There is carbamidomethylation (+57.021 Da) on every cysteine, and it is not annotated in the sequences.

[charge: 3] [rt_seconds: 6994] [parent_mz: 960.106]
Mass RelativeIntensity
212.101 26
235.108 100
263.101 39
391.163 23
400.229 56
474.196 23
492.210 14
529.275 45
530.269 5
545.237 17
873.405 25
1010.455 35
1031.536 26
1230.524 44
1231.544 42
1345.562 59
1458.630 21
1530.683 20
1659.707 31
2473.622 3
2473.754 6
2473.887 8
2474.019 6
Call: DFQTAFSYFIEALDGYHTQDEPQR, probability 0.90
PTMs: none; Calculated monoisotopic mass: 2877.2882 Da; Share of listed intensity explained: 71%; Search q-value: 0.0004; Protein: PCI domain-containing protein (SMACR_02340, A0A8S8ZYV4); Position in protein: 224-247; Taxon: Sordaria macrospora; Precursor neutral mass: 2877.296 Da; Residues whose order the peaks leave open: D1-F2, A5-L13, D14-Y16, T18-D20, P22-R24
What each peak is: a(2)+ 235.108 | b(2)+ 263.101 | b(3)+ 391.163 | y(3)+ 400.229 | b(4)-H2O+ 474.196 | b(4)+ 492.210 | y(4)+ 529.275 | b(5)-H2O+ 545.237 | y(7)+ 873.405 | y(8)+ 1010.455 | b(21)-NH3++ 1231.544 | y(11)+ 1345.562

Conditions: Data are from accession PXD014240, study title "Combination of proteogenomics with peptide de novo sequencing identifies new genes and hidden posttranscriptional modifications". Organism: Sordaria macrospora. Recorded for this sample: strain: R19027 (wild type); genotype: wild type; genome: PRJNA391581; material: mycelium; time: 7 days; medium: BMM liquid medium; method: trypsin digestion, pH 8. Peptides were produced with trypsin as the protease.